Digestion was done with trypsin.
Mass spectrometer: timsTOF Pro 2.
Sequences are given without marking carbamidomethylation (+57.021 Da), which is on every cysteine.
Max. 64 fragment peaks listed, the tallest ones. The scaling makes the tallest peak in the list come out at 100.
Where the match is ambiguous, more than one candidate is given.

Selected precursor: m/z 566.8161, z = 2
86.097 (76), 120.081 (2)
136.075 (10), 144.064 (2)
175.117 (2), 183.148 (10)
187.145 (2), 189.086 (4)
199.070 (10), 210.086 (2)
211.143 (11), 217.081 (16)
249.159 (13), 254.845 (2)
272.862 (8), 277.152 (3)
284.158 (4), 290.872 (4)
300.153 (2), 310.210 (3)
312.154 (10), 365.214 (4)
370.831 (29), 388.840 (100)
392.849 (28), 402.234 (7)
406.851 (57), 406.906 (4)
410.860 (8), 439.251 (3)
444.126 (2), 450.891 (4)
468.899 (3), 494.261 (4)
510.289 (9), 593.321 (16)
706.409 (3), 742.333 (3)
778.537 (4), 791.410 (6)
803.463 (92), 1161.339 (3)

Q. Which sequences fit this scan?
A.
#1 DTIPIVEAFK, 0.99

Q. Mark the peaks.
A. Imm-L/I at 86.097 | Imm-F at 120.081 | int IP-CO at 183.148 | a2 at 189.086 | b2-H2O at 199.070 | int IP at 211.143 | b2 at 217.081 | y2-NH3 at 277.152 | int VEA at 300.153 | int PIV at 310.210 | b3-H2O at 312.154 | y3 at 365.214 | y7++ at 402.234 | int PIVE at 439.251 | y4 at 494.261 | int PIVEA at 510.289 | y5 at 593.321 | y6 at 706.409 | y7 at 803.463

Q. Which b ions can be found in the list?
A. b2.

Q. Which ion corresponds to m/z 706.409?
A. Assignment for m/z 706.409: y6, i.e. the last 6 residues (IVEAFK), charge 1+.

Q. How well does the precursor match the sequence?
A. The calculated m/z equals 566.8161; accordingly, the error equals +0.1 ppm.